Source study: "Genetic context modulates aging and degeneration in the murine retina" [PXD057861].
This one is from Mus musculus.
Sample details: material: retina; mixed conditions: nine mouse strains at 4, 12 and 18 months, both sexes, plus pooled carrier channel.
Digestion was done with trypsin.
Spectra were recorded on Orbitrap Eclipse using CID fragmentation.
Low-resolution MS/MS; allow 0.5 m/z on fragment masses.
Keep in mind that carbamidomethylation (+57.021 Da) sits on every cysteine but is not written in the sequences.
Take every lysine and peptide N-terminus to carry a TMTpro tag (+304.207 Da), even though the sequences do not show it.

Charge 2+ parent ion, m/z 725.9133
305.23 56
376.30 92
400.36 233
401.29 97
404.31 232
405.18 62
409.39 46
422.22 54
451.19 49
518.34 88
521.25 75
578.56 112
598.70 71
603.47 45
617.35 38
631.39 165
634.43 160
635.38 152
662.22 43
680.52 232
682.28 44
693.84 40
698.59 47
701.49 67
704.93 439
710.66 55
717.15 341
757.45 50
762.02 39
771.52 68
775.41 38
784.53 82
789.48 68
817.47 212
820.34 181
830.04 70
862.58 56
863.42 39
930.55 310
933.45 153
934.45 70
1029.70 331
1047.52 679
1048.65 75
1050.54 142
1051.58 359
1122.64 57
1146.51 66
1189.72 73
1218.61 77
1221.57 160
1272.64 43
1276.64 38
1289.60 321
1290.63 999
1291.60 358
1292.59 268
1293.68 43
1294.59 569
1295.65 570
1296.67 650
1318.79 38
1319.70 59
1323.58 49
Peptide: VNLWLVCSR (firm)
Mods: only the fixed ones; Formula: C59[13C]7H108N16[15N]2O16S; Theoretical neutral mass: 1449.8087 Da; Mass error: +2.3 ppm; Bonds covered: 8 of 8; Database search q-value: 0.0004; Taxon: Mus musculus
Annotation:
422.22 y3
521.25 y4
634.43 y5
820.34 y6
933.45 y7
1047.52 y8
404.31 b1
518.34 b2
631.39 b3
817.47 b4
930.55 b5
1029.70 b6
1189.72 b7
1276.64 b8
617.35 y5-NH3
376.30 a1
603.47 a3
789.48 a4
717.15 precursor-H2O²⁺
934.45 y7 13C
1048.65 y8 13C